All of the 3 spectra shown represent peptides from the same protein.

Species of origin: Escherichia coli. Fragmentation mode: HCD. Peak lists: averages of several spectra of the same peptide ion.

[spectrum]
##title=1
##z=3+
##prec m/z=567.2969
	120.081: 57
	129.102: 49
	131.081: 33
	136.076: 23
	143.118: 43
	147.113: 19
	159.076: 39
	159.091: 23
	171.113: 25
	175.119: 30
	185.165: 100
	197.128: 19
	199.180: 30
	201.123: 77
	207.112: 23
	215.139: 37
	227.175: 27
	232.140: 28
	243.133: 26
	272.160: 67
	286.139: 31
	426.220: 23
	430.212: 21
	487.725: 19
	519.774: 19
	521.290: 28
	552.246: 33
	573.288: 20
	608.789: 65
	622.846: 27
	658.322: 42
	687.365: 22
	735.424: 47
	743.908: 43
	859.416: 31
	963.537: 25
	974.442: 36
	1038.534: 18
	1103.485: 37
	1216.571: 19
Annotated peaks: 175.119 [y1 +R]; 232.140 [y2 +G]; 426.220 [y3 +H[+57.0215]]; 573.288 [y4 +F]; 859.416 [y7 +GTQ]; 430.212 [y7^2]; 974.442 [y8 +D]; 487.725 [y8^2]; 1103.485 [y9 +E]; 552.246 [y9^2]; 1216.571 [y10 +L]; 608.789 [y10^2]; 658.322 [y11^2 +V]; 159.076 [b2 +SA]; 272.160 [b3 +L]; 131.081 [a2]; 199.180 [int. LL-28]; 215.139 [int. LE-28]; 227.175 [int. LL]; 243.133 [int. LE]; 120.081 [immonium F]
Top hit: SALLVLEDGTQFH[+57.0215]GR (99%)

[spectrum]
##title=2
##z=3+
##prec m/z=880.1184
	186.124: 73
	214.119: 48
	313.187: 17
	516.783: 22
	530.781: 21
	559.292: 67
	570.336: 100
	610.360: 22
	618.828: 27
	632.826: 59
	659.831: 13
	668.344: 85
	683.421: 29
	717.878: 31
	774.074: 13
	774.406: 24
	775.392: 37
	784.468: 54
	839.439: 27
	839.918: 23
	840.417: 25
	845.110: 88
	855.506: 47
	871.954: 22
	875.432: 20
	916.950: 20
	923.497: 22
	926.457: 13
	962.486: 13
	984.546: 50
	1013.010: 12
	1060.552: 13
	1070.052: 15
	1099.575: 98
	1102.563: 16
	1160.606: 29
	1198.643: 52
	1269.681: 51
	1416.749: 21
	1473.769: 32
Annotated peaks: 570.336 [y5]; 683.421 [y6 +L]; 784.468 [y7 +T]; 855.506 [y8 +A]; 984.546 [y9 +E]; 1099.575 [y10 +D]; 1198.643 [y11 +V]; 1269.681 [y12 +A]; 1416.749 [y13 +F]; 1473.769 [y14 +G]; 962.486 [y18^2]; 1013.010 [y19^2 +T]; 214.119 [b2 +NV]; 313.187 [b3 +V]; 1060.552 [y20-18^2]; 186.124 [a2]
Top hit: NVVM[+57.0215]ITAQNHGFAVDEATLPANLR (98%)

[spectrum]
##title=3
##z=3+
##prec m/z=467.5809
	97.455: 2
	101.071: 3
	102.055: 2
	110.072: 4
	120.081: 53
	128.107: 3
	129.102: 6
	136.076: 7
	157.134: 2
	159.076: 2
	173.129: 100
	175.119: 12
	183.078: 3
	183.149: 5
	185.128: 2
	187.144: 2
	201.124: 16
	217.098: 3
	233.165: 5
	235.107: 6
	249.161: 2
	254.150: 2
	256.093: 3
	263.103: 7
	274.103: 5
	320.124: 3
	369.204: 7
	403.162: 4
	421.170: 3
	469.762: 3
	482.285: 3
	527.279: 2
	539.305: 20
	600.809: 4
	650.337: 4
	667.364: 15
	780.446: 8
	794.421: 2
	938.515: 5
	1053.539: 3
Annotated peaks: 175.119 [y1 +R]; 369.204 [y2 +H[+57.0215]]; 482.285 [y3 +I]; 539.305 [y4 +G]; 667.364 [y5 +Q]; 780.446 [y6 +L]; 938.515 [y8 +GT]; 469.762 [y8^2]; 1053.539 [y9 +D]; 527.279 [y9^2]; 600.809 [y10^2 +F]; 201.124 [b2 +SL]; 650.337 [y5-17]; 173.129 [a2]; 159.076 [int. GT]; 235.107 [int. FD-28]; 256.093 [int. DGT-18]; 263.103 [int. FD]; 274.103 [int. DGT]; 320.124 [int. FDG]; 421.170 [int. FDGT]; 101.071 [immonium Q]; 110.072 [immonium H]; 120.081 [immonium F]
Top hit: SLFDGTLQGIH[+57.0215]R (99%)

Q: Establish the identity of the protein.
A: Carbamoyl phosphate synthase small chain (carA, P0A6F1).

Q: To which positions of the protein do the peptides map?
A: SALLVLEDGTQFHGR (4-18), NVVMITAQNHGFAVDEATLPANLR (303-326), SLFDGTLQGIHR (331-342).

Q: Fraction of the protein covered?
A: 13% (51 of 382 residues).